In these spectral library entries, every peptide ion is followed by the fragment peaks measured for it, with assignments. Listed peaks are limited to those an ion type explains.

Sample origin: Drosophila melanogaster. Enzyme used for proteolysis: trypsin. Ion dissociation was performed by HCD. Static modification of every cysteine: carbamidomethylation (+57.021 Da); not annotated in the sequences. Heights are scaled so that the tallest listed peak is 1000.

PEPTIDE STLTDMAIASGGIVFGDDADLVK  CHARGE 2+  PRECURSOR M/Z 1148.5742
120.082 [350][imm. F] 129.103 [329][y1-H2O] 147.114 [200][y1]
246.182 [174][y2] 284.162 [249][b3-H2O] 329.184 [134][int IASG]
359.264 [133][y3] 419.160 [141][int TDMA] 518.248 [144][b5]
545.332 [245][y5] 631.278 [130][b6-H2O] 660.362 [202][y6]
702.317 [422][b7-H2O] 720.327 [260][b7] 832.409 [379][y8]
904.444 [143][b9] 979.474 [691][y9] 1078.548 [658][y10]
1305.668 [672][y13] 1392.703 [775][y14] 1463.744 [1000][y15]
1576.826 [349][y16] 1647.863 [263][y17]
Est. probability: 99%

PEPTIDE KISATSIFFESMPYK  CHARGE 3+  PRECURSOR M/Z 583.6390
102.056 [149][imm. E] 104.054 [48][imm. M] 120.082 [1000][imm. F]
129.103 [136][y1-H2O] 136.076 [534][imm. Y] 147.113 [117][y1]
261.124 [66][y4-NH3^2+] 407.230 [250][y3] 588.336 [77][b6]
625.304 [112][y5] 701.422 [109][b7] 754.346 [99][y6]
901.415 [130][y7]
Est. probability: 99%

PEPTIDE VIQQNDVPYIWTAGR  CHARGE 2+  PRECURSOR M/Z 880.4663
101.072 [115][imm. Q] 136.077 [27][imm. Y] 175.120 [85][y1]
185.166 [202][a2] 213.161 [123][b2] 232.141 [39][y2]
242.151 [60][int IQ] 257.125 [86][int QQ] 303.179 [57][y3]
329.147 [26][int NDV] 341.220 [101][b3] 358.138 [28][int QND]
374.208 [33][int PYI] 404.227 [121][y4] 486.195 [48][int QQND]
590.308 [216][y5] 681.325 [27][b6-NH3] 698.351 [33][b6]
703.393 [72][y6] 765.379 [43][y13-H2O^2+] 765.881 [51][y13-NH3^2+]
866.462 [39][y7] 963.509 [1000][y8] 1062.578 [192][y9]
1177.609 [131][y10] 1291.650 [187][y11] 1402.679 [61][y12-NH3]
1403.682 [61][y12-NH3 iso1] 1419.706 [74][y12] 1420.715 [104][y12 iso1]
1530.728 [32][y13-NH3]
Est. probability: 99%